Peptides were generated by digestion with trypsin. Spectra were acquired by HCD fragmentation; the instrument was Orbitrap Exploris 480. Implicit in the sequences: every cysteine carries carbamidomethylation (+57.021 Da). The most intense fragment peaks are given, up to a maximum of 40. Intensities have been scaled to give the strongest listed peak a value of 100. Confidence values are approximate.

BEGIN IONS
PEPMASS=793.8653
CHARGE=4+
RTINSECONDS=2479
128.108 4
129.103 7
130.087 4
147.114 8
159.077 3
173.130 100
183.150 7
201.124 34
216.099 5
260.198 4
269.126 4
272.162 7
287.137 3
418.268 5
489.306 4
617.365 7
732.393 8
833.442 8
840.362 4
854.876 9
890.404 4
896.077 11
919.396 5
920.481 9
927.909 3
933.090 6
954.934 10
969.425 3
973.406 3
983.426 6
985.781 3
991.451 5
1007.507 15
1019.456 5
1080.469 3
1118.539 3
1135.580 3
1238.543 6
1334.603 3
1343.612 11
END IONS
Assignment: TVASQPISTQTLVEGENDEQSSTDQASAIK and a calcium ion in place of two protons (+37.947 Da), position not fixed by the fragments [90%]
Measured neutral mass: 3171.432 Da
Peak annotations: y1 +K at 147.11, y2 +I at 260.20, y4 +SA at 418.27, y5 +A at 489.31, y6 +Q at 617.37, y7 +D at 732.39, y8 +T at 833.44, y9 +S at 920.48, y10 +S at 1007.51, y18 2+ at 973.41, y20 2+ +TL at 1080.47, y23 2+ +STQ at 1238.54, y25 2+ +PI at 1343.61, b2 +TV at 201.12, b3 +A at 272.16, y1-H2O at 129.10, y1-NH3 at 130.09, y11-NH3 at 1118.54, y25-H2O 2+ at 1334.60, a2 at 173.13, int AS at 159.08, int SQ at 216.10, int ASQ-H2O at 269.13, int ASQ at 287.14